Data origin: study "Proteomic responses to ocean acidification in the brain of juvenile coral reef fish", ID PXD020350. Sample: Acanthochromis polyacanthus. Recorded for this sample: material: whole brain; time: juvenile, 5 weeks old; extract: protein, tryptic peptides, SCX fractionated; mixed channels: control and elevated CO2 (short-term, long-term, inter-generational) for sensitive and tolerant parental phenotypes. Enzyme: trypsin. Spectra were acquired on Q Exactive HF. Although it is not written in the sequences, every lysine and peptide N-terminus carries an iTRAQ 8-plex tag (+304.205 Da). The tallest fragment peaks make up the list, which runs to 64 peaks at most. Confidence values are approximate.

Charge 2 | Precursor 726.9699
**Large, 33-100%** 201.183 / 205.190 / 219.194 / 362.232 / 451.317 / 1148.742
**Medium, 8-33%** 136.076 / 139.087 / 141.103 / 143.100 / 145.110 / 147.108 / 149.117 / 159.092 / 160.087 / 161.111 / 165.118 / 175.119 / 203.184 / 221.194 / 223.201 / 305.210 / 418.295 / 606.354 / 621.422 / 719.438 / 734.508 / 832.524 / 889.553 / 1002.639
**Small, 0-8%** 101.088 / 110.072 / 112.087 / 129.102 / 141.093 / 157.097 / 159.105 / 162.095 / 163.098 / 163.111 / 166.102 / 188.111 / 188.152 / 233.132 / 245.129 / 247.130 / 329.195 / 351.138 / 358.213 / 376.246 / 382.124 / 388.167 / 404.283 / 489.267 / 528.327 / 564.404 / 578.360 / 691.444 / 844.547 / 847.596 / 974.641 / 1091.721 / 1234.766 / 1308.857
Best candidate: GPFLLGIK (prob. 99%)
PTMs: only the fixed ones; Chemical formula: C56[13C]14H117N15[15N]2O15; Mass error: -5.0 ppm; Bonds covered: 6 of 7; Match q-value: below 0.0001; Organism: Acanthochromis polyacanthus; Measured neutral mass: 1451.925 Da
Peaks accounted for:
305.210	tag ion
358.213	int PFL
362.232	b1
451.317	y1
564.404	y2
578.360	a3
606.354	b3
621.422	y3
691.444	a4
719.438	b4
734.508	y4
832.524	b5
847.596	y5
889.553	b6
974.641	a7
1002.639	b7
1091.721	y7